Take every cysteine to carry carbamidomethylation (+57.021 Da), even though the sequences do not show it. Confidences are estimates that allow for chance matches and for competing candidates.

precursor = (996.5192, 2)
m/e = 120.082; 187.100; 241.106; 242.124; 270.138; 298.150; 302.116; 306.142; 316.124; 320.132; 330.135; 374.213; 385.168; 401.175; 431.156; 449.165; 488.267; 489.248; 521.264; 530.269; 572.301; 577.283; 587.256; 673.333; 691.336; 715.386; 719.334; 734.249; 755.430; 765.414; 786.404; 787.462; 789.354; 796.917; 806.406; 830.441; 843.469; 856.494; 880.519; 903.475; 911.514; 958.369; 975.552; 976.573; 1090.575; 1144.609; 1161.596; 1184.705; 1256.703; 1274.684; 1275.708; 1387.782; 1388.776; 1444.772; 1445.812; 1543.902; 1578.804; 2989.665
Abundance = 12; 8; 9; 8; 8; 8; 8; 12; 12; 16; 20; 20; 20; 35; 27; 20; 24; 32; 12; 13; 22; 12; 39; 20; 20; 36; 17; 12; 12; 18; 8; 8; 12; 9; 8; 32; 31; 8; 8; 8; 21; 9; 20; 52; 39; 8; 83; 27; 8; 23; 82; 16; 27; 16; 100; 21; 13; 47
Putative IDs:
  EGFDVGIIADPLYILDNK - high
PTMs: none
Formula: C92H142N20O29
Theoretical neutral mass: 1991.0252 Da
Mass error: -0.7 ppm
Share of listed intensity explained: 30%
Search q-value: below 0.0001
Protein: Long-chain fatty acid transport protein 5 (Slc27a5, Q4LDG0)
Species: Mus musculus
Stretches of unproven order: E1-G2, F3-D4, V5-G6, P11-L12, Y13-K18
Assigned peaks:
* 1161.596 = y(10)
* 1090.575 = y(9)
* 587.256 = b(6)-H2O
* 431.156 = b(4)-H2O
* 1274.684 = y(11)
* 572.301 = y(10)-H2O²⁺
* 1543.902 = y(14)
* 449.165 = b(4)
* 975.552 = y(8)
* 765.414 = y(6)
* 1387.782 = y(12)
* 306.142 = a(3)
* 120.082 = imm(F)
* 316.124 = b(3)-H2O
* 903.475 = y(16)²⁺
* 1144.609 = y(10)-NH3
* 1256.703 = y(11)-H2O

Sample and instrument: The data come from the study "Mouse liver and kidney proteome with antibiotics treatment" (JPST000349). Taxon: Mus musculus. Peptides were generated by digestion with trypsin. The instrument used was TripleTOF 5600.